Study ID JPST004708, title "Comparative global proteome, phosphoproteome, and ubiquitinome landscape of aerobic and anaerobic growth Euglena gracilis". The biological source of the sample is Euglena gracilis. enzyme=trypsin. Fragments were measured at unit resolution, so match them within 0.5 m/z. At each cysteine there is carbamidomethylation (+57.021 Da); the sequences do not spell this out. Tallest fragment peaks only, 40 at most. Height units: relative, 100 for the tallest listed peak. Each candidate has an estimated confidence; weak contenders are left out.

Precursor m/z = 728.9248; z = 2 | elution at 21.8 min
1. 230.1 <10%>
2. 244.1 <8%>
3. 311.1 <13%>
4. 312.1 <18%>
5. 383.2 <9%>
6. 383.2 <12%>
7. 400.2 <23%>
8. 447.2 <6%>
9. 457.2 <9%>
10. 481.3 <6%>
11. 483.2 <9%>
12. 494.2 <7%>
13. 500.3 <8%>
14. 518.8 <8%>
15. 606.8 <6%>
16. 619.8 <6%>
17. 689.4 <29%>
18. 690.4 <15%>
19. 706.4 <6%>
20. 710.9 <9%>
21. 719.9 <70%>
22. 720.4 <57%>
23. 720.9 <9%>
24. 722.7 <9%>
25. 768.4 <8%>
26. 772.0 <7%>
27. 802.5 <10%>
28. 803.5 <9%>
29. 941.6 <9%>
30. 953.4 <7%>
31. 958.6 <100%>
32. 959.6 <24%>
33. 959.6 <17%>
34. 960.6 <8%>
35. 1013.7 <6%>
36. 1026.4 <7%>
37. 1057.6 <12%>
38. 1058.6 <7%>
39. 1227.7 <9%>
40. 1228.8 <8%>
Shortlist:
* QTVAVGVIK[+114.0429]SVNK	98%
Modified residues: a diglycine remnant of ubiquitin on K9
Formula: C63H113N19O20
Calculated monoisotopic mass: 1455.8409 Da
Mass error: -4.0 ppm
Share of listed intensity explained: 65%
Neutral mass: 1455.835 Da
Order not fixed by the main ion series: Q1-T2, V3-A4, G6-V7, S10-K13
Peak identities:
m/z 958.6: y_8
m/z 719.9: precursor-H2O++
m/z 689.4: y_5
m/z 959.6: y_8 13C
m/z 400.2: b_4
m/z 312.1: b_3-NH3
m/z 690.4: y_5 13C
m/z 311.1: b_3-H2O
m/z 383.2: b_4-NH3
m/z 1057.6: y_9
m/z 230.1: b_2
m/z 802.5: y_6
m/z 941.6: y_8-NH3
m/z 1227.7: y_11
m/z 1228.8: y_11 13C
m/z 768.4: b_8
m/z 244.1: y_2-NH3
m/z 1058.6: y_9 13C
m/z 481.3: b_5-H2O
m/z 447.2: y_4